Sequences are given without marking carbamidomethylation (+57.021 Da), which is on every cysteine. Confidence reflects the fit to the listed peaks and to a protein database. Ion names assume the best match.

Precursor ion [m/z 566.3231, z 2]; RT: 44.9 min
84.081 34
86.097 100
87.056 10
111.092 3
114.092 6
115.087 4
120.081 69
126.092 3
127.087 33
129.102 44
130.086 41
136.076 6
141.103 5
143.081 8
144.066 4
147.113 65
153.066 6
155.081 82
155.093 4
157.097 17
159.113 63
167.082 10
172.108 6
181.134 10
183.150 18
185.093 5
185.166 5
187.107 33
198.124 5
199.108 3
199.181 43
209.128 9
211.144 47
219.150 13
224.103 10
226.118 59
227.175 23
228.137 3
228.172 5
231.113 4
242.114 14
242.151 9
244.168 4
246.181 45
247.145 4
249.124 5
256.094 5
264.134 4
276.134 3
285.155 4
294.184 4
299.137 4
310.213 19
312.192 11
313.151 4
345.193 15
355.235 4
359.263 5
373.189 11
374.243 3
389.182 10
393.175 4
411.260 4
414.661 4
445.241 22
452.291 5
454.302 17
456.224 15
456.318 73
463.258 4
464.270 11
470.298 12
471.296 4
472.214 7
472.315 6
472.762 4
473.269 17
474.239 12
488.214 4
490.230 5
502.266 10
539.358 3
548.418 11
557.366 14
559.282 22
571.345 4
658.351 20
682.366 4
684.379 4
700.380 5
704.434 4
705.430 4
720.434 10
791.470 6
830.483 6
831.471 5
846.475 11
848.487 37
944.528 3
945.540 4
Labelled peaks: no ion series assigned
Sequence: unassigned
Measured neutral mass: 1130.632 Da

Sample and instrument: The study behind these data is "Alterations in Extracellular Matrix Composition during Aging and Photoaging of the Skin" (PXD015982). The material is from Homo sapiens. Conditions of this sample: material: skin, inner arm (sun-protected); extract: cellular fraction (NaCl/CHAPS). Digestion was done with trypsin. Measurements were performed with LTQ Orbitrap Velos as the instrument.